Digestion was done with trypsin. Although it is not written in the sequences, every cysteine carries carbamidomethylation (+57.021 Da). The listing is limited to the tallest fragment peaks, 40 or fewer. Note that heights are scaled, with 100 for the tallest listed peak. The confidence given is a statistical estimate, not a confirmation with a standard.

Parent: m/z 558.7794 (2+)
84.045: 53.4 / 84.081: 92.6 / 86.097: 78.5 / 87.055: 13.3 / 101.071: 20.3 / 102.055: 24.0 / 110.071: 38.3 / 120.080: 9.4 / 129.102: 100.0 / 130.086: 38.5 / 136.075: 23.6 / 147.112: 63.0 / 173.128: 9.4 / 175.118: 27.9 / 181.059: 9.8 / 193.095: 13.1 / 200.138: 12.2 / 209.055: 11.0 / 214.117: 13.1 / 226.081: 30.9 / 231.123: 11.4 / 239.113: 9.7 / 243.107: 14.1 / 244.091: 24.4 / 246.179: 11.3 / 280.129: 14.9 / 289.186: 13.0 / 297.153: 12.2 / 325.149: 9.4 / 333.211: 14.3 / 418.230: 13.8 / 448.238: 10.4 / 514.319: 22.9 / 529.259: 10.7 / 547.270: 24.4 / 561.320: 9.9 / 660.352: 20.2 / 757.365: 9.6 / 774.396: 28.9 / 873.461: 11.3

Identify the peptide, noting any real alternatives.
ENVNIEEAAK (99%)

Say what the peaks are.
129.102: y1-18, 84.081: immonium K-17, 86.097: immonium L/I, 147.112: y1, 84.045: immonium E-18, 130.086: y1-17, 226.081: b2-18, 774.396: y7, 547.270: y5, 244.091: b2, 102.055: a1, 660.352: y6, 418.230: y4, 87.055: immonium N, 214.117: internal-NV, 289.186: y3, 200.138: y2-18, 873.461: y8, 529.259: y5-18, 757.365: y7-17, 325.149: b3-18

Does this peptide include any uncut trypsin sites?
Count: 0.

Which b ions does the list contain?
b2.

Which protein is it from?
Rab32 (5568482, A0A1S4FEX4, Aedes aegypti), residues 802 to 811; it is shared, with other genes numbering 1.